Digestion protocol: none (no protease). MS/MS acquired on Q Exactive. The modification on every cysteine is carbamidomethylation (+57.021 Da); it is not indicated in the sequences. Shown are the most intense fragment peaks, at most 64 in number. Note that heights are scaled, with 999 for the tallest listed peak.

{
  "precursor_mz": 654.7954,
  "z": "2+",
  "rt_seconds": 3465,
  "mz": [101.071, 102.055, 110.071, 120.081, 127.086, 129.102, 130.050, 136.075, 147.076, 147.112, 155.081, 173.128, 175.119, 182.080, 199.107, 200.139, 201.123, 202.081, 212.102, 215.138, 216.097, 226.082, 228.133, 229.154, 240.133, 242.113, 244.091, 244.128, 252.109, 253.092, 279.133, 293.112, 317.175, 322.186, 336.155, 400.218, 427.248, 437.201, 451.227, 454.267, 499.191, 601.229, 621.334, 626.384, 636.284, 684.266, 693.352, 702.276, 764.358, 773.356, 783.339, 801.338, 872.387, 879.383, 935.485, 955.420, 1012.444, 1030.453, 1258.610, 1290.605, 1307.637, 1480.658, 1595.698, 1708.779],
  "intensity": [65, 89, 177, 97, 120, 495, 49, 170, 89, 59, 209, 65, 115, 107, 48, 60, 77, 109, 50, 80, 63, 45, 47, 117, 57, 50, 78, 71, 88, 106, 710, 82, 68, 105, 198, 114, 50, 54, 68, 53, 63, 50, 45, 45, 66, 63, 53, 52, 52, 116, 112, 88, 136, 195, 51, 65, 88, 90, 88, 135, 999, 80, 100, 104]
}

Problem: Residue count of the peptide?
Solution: Its length is 13 residues.

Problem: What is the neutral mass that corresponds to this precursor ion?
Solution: M = (m/z − 1.00728) × 2 = 1307.576 Da.

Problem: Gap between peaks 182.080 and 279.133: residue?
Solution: The observed gap, 97.053, agrees with the residue mass of proline (P), 97.053.

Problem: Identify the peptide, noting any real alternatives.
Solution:
- GGHYGETVATGPY, 0.99

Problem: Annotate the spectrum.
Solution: y(1)+ (182.080), y(2)+ (279.133), y(3)+ (336.155), y(4)+ (437.201), b(3)+ (252.109), b(6)+ (601.229), b(7)+ (702.276), b(8)+ (801.338), b(9)+ (872.387), b(11)+ (1030.453), b(7)-H2O+ (684.266), b(8)-H2O+ (783.339), b(10)-H2O+ (955.420), b(11)-H2O+ (1012.444), a(8)+ (773.356), Imm-E (102.055), Imm-H (110.071), Imm-Y (136.075)